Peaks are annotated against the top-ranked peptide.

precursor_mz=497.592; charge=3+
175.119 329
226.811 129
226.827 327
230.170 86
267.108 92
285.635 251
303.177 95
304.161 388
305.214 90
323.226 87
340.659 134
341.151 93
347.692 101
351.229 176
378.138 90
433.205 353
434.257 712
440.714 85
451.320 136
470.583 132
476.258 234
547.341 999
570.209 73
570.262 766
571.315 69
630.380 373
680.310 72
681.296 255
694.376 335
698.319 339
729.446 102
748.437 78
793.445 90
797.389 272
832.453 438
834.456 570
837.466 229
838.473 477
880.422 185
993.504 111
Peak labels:
- 175.119: y1
- 304.161: y2
- 433.205: y3
- 570.262: y4
- 285.635: y4^2
- 698.319: y5
- 797.389: y6
- 434.257: b1
- 547.341: b2
- 694.376: b3
- 793.445: b4
- 680.310: y5-H2O
- 681.296: y5-NH3
- 340.659: y5-H2O^2
- 341.151: y5-NH3^2
- 880.422: y7-CH4SO
- 993.504: y8-CH4SO
- 630.380: b3-CH4SO
- 729.446: b4-CH4SO
- 476.258: precursor-CH4SO^3
- 267.108: int(HE)
- 305.214: tag ion
Best hit: [+304.2071]-ELM[+15.9949]VQHEER - 99%
Modified residues: a TMTpro tag on the N-terminus and oxidation on M3 | Theoretical neutral mass: 1489.7520 Da | Backbone bonds with an ion: 8 of 8 | Neutral mass: 1489.754 Da

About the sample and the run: The digestion used trypsin. Spectrometer: Orbitrap Fusion Lumos.